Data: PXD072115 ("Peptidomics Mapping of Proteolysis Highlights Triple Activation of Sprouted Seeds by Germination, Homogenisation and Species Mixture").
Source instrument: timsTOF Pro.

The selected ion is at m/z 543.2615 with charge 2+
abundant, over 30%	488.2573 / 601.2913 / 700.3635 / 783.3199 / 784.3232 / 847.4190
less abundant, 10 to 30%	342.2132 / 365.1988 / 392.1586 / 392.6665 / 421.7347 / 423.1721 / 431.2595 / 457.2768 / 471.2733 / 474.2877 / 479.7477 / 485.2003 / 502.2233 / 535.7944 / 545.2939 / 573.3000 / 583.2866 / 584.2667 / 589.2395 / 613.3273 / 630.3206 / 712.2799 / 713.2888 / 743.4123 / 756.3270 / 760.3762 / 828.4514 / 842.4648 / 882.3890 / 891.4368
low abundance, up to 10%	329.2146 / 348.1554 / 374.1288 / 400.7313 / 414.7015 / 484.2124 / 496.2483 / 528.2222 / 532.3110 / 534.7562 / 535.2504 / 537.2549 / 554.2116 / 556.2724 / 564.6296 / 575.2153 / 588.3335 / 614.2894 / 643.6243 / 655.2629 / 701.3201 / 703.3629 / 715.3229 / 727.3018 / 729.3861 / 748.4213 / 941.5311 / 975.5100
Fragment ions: 783.32 [b10], 431.26 [y5], 760.38 [y9-17], 882.39 [b11], 392.16 [b10^2+], 712.28 [b9], 423.17 [b6], 891.44 [y11], 532.31 [y6], 554.21 [b7], 655.26 [b8], 534.76 [prec-17^2+]
Call: HGGGGGMTGAVGK, near certain
PTMs: none
Chemical formula: C43H72N16O15S
Precursor mass error: +0.1 ppm
Backbone bonds with an ion: 7 of 12
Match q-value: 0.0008
Source protein: Dehydrin (DHN, A0A249JPZ9)
Organism: Cicer arietinum
Precursor neutral mass: 1084.508 Da
Cleavage: one end was not made by the enzyme
Order not fixed by the main ion series: H1-G2, G12-K13